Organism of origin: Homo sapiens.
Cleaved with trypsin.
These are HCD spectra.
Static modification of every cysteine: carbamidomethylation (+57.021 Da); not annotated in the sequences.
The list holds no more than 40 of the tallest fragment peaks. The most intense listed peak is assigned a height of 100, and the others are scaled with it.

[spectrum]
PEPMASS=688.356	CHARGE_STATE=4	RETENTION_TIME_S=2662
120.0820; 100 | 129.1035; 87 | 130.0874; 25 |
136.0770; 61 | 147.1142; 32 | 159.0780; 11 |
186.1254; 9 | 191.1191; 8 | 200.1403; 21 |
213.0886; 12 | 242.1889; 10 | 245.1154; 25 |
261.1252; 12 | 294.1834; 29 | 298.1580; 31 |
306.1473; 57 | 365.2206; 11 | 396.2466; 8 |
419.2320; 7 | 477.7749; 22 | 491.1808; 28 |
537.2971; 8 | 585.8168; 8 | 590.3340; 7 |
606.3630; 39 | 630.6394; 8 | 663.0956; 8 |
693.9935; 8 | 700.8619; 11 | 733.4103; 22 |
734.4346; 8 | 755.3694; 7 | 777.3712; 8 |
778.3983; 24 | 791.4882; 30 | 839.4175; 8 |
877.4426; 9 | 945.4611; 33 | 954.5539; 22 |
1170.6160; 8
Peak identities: 120.08 = imm. F, 129.10 = y1-H2O, 130.09 = y1-NH3, 136.08 = imm. Y, 147.11 = y1, 159.08 = b2, 186.13 = internal-GK, 200.14 = internal-KA, 213.09 = internal-PD, 242.19 = internal-LK, 294.18 = y2, 306.15 = b3, 365.22 = y3, 396.25 = y8^2+, 419.23 = b4, 477.77 = y9^2+, 491.18 = internal-PDYD, 537.30 = b9^2+, 585.82 = y11^2+, 606.36 = y6, 630.64 = y18^3+, 663.10 = y24^4+, 733.41 = b6, 755.37 = b13^2+, 791.49 = y8, 839.42 = y16^2+, 945.46 = y18^2+, 954.55 = y9, 1170.62 = y11
Possible identities:
#1 TGFLKWKPDYDSAASEYGKAAVAFK	0.99
Mods: none | Matched intensity: 83% | Bonds covered: 15 of 24 | Residues the ladder does not order: K5-W6, P8-D9, Y10-A13, S15-E16, G18-K19, A20-V22